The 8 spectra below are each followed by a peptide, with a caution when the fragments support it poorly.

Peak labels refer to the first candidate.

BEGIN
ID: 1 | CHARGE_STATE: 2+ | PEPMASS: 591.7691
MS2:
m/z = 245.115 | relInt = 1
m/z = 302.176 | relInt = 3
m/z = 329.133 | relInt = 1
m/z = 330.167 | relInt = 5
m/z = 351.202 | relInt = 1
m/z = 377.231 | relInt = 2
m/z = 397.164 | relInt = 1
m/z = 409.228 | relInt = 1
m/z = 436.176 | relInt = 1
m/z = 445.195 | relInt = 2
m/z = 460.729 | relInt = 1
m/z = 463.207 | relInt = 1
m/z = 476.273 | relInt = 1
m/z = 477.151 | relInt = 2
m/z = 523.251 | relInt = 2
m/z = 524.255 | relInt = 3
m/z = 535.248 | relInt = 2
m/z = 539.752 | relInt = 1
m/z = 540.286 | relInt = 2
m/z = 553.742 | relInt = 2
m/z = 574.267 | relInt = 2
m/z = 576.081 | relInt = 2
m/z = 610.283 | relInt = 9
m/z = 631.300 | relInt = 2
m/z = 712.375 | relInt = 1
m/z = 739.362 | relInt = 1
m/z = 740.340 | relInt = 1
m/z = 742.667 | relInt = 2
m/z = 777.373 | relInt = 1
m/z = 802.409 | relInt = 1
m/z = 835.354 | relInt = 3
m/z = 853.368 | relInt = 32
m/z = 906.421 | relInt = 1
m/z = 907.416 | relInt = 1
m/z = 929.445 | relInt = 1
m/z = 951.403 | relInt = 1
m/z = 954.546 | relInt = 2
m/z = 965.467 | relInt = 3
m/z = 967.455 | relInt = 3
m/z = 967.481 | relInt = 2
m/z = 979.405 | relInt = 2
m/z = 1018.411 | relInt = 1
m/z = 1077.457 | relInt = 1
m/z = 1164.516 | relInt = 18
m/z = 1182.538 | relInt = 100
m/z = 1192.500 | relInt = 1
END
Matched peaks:
- 330.167: b2
- 351.202: y3
- 445.195: b3
- 523.251: y5
- 610.283: y6
- 835.354: y8-H2O
- 853.368: y8
- 951.403: a8
- 979.405: b8
- 1018.411: b9-H2O
Matches:
- DK[hydroxyisobutyryl]DQSDGFGK (strong)
Theoretical neutral mass: 1181.5200 Da; Explained intensity: 25%; Bonds covered: 6 of 9; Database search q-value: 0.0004

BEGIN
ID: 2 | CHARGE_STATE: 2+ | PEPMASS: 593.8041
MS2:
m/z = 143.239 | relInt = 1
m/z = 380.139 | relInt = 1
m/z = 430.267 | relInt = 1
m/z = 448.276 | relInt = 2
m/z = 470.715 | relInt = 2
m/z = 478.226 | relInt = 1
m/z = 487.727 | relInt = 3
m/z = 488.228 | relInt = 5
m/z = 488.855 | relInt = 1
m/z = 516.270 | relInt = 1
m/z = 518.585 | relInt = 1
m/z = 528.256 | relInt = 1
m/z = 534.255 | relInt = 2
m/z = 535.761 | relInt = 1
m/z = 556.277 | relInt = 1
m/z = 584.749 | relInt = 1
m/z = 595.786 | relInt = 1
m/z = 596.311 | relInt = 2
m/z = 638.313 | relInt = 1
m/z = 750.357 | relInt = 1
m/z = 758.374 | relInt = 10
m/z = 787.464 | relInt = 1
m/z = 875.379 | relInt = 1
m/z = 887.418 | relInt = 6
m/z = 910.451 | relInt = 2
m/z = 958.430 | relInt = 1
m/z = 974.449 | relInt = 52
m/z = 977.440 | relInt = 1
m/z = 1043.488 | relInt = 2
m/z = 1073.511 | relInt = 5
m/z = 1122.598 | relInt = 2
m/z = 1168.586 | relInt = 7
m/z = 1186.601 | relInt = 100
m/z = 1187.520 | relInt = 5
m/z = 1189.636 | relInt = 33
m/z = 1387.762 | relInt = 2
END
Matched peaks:
- 430.267: y3-H2O
- 448.276: y3
- 487.727: y7^2
- 528.256: y8-H2O^2
- 758.374: y5
- 887.418: y6
- 910.451: y7-CH4SO
- 974.449: y7
- 1073.511: y8
- 1186.601: precursor
Matches:
- LVSEYM[Oxidation]SK[hydroxyisobutyryl]K (weak)
- LVSEYM[Oxidation]SKK[hydroxyisobutyryl] (weak)

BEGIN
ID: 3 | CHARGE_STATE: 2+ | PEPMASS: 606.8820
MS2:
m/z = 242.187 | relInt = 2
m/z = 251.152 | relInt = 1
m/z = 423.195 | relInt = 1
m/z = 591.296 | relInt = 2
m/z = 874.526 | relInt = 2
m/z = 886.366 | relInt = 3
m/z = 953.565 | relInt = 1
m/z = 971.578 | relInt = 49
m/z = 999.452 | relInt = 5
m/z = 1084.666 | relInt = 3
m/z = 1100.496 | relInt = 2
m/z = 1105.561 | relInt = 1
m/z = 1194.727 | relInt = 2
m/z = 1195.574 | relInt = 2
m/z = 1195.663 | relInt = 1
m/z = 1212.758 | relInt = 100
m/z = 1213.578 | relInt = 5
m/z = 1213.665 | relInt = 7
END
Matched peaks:
- 242.187: b2
- 874.526: y7
- 953.565: b8
- 971.578: y8
- 1084.666: y9
- 1212.758: precursor
Matches:
- KIPETVK[hydroxyisobutyryl]AIK (very weak)
- KIPETVKAIK[hydroxyisobutyryl] (very weak)

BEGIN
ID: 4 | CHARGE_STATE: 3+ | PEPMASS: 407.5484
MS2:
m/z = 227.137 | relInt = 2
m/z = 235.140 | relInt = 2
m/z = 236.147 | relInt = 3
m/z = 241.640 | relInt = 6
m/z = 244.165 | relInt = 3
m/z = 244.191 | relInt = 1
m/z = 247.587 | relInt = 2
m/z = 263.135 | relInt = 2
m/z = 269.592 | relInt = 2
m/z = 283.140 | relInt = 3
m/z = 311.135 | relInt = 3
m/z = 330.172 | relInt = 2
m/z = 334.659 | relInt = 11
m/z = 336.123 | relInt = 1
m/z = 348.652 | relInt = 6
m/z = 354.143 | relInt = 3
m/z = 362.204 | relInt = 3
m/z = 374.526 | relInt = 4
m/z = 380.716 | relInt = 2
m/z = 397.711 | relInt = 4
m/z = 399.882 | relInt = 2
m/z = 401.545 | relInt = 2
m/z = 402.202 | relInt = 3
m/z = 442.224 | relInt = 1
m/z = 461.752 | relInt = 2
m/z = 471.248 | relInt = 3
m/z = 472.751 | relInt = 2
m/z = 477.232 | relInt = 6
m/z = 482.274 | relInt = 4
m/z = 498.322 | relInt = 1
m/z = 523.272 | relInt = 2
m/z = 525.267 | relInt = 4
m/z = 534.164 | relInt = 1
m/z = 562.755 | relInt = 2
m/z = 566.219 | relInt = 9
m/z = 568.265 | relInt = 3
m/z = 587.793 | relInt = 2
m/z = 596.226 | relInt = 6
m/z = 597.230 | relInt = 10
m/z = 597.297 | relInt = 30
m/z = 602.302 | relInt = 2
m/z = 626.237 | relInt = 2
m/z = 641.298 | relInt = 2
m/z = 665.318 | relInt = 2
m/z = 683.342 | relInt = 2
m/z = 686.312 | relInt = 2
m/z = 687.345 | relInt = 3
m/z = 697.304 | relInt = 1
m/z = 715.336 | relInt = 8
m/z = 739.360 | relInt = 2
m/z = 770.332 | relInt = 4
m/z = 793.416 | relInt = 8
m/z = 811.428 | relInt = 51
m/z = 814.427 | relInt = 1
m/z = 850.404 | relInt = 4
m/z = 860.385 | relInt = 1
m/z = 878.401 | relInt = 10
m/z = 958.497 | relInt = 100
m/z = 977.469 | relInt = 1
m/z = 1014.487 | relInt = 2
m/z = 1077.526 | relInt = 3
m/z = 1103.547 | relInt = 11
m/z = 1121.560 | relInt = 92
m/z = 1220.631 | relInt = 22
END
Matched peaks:
- 227.137: y2-NH3
- 235.140: a2
- 241.640: y4^2
- 244.165: y2
- 263.135: b2
- 311.135: int(YF)
- 362.204: int(FK[hydroxyisobutyryl])
- 374.526: y8^3
- 401.545: precursor-H2O^3
- 477.232: int(FK[hydroxyisobutyryl]D)
- 482.274: y4
- 525.267: int(YFK[hydroxyisobutyryl])
- 597.297: y5
- 739.360: b5
- 793.416: y6-H2O
- 811.428: y6
- 958.497: y7
- 977.469: b7
- 1103.547: y8-H2O
- 1121.560: y8
- 1220.631: precursor
Matches:
- VYFK[hydroxyisobutyryl]DTHPK (strong)
Theoretical neutral mass: 1219.6237 Da; Explained intensity: 73%; Bonds covered: 6 of 8; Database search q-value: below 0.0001

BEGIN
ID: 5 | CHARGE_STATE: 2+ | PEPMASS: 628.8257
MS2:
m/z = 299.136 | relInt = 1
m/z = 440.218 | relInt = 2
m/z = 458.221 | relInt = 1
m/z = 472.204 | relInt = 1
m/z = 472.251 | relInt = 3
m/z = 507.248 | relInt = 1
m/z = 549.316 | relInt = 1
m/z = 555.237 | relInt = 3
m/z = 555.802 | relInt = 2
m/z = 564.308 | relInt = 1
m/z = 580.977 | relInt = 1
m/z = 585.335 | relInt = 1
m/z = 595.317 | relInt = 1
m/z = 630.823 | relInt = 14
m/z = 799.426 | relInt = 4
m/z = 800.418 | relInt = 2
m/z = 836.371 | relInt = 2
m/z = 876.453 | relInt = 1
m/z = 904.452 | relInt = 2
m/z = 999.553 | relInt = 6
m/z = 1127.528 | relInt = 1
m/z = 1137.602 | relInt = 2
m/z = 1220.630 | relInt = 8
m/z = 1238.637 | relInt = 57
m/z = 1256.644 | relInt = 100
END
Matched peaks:
- 440.218: b3-H2O
- 458.221: b3
- 472.251: y4
- 555.237: b4-H2O
- 555.802: y9-NH3^2
- 564.308: y9^2
- 585.335: y5
- 799.426: y7
- 904.452: b7-H2O
- 999.553: y8
- 1256.644: precursor
Matches:
- EQK[Lactyl]DVLHSTK (weak)

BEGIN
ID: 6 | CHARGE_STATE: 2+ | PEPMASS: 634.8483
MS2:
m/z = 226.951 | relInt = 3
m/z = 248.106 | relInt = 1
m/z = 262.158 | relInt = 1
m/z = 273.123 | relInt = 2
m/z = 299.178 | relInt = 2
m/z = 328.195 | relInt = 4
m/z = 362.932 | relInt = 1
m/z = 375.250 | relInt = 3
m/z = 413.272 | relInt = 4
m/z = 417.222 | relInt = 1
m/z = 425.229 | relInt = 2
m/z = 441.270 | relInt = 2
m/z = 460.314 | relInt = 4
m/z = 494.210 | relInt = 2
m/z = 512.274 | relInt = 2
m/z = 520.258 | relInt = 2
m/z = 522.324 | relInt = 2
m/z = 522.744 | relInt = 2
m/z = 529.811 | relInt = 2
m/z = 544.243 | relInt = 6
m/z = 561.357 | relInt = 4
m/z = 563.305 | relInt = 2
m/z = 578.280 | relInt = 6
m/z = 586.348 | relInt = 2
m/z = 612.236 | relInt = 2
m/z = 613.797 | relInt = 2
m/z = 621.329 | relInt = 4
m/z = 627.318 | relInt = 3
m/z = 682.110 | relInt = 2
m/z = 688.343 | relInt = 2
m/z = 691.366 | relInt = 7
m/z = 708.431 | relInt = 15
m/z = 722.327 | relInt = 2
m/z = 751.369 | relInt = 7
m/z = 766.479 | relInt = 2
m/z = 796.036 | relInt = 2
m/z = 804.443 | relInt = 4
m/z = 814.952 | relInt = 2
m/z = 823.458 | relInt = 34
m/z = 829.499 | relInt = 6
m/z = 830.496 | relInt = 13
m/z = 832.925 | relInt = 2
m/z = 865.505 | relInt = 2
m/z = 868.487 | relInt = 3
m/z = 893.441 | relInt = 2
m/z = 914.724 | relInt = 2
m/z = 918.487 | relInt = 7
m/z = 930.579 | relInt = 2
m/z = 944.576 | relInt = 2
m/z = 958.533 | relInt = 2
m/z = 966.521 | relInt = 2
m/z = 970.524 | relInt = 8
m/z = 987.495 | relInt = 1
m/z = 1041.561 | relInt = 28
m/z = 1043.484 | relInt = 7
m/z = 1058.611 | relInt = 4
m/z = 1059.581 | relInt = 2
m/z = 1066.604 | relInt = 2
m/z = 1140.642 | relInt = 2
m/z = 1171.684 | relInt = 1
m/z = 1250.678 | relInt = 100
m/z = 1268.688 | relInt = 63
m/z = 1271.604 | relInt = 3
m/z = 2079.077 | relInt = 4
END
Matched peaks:
- 460.314: y3
- 512.274: y8-H2O^2
- 544.243: b5-NH3
- 561.357: y4
- 578.280: int(DFTK[hydroxyisobutyryl])
- 708.431: y5
- 823.458: y6
- 970.524: y7
- 1041.561: y8
- 1140.642: y9
- 1268.688: precursor
Matches:
- QVAFDFTK[hydroxyisobutyryl]VK (moderate)
- QVAFDFTKVK[hydroxyisobutyryl] (very weak)

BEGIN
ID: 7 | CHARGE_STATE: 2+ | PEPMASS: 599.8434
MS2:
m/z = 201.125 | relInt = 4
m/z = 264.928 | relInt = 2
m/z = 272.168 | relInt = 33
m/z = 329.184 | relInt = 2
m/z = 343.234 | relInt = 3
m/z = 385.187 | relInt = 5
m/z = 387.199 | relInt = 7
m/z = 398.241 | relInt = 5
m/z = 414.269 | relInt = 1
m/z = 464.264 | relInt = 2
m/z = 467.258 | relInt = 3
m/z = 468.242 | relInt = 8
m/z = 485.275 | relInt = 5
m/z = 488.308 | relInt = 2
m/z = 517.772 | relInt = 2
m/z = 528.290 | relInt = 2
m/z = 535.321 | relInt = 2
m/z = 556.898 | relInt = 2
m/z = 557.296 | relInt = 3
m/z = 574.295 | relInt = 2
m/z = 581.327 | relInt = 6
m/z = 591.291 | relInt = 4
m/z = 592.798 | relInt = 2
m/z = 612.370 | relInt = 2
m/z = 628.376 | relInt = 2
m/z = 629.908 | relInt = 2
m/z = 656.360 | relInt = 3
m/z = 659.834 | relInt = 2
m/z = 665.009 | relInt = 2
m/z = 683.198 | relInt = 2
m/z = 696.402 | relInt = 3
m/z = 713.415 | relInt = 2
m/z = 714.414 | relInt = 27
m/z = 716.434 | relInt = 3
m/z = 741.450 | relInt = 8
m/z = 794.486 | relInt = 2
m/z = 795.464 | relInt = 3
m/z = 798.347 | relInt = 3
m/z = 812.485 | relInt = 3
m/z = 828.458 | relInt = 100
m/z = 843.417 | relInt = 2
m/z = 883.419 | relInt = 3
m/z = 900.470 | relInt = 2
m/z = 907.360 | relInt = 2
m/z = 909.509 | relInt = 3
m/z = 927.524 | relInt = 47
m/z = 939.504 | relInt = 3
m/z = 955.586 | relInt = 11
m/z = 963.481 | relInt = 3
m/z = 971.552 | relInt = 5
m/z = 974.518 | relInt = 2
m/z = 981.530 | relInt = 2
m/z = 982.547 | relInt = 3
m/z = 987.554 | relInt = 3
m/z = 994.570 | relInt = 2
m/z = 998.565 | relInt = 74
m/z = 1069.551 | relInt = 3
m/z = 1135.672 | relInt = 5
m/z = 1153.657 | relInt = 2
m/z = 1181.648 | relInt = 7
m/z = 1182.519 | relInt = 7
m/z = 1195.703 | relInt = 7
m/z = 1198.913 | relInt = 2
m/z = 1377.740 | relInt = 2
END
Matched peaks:
- 201.125: b2
- 272.168: y2
- 387.199: y3
- 398.241: b7-NH3^2
- 464.264: b8^2
- 467.258: b5-H2O
- 468.242: b5-NH3
- 485.275: b5
- 557.296: int(NIK[hydroxyisobutyryl]D)
- 581.327: b6-NH3
- 696.402: y5-H2O
- 714.414: y5
- 794.486: b7-H2O
- 795.464: b7-NH3
- 812.485: b7
- 828.458: y6
- 909.509: b8-H2O
- 927.524: b8
- 981.530: y8-NH3
- 998.565: y8
Matches:
- SIAVNIK[hydroxyisobutyryl]DPR (strong)
Theoretical neutral mass: 1197.6717 Da; Explained intensity: 71%; Bonds covered: 5 of 9; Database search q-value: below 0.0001

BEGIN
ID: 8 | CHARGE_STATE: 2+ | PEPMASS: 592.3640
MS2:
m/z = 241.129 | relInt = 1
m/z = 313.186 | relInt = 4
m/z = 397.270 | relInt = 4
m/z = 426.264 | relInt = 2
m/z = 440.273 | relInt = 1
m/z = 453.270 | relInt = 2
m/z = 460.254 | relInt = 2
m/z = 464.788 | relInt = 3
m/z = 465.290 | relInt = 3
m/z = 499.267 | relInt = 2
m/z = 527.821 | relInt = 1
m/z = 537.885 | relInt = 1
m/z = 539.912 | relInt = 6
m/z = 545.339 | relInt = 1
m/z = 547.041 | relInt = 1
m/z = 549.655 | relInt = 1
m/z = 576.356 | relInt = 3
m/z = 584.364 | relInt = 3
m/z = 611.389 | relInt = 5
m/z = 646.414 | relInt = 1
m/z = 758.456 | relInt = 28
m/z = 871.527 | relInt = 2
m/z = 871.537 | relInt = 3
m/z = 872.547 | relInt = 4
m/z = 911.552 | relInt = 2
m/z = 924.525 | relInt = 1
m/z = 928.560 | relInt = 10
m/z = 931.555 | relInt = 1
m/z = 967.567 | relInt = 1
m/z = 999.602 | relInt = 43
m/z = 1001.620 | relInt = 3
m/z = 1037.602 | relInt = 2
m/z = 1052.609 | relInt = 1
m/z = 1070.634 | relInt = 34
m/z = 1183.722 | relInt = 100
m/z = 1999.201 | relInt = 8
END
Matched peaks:
- 313.186: b4
- 426.264: b5
- 464.788: y7^2
- 465.290: y7^2+i
- 499.267: int(FK[hydroxyisobutyryl]H)
- 611.389: y4
- 758.456: y5
- 871.537: y6
- 911.552: y7-NH3
- 924.525: b8
- 928.560: y7
- 999.602: y8
- 1037.602: b9
- 1070.634: y9
- 1183.722: precursor
Matches:
- IAAGIFK[hydroxyisobutyryl]HLK (strong)
Theoretical neutral mass: 1182.7125 Da; Explained intensity: 83%; Bonds covered: 8 of 9; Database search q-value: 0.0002

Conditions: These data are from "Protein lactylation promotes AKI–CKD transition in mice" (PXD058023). The biological source of the sample is Mus musculus. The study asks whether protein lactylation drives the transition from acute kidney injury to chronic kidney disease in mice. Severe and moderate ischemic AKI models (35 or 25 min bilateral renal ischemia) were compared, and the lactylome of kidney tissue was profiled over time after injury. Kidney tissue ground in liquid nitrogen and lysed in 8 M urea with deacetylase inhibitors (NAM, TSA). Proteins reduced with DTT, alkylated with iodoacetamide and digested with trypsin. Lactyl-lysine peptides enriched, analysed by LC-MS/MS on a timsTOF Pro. Proteolysis was carried out with trypsin. The mass spectrometer was timsTOF Pro. The software merged each recognised isotope cluster into one peak at charge 1.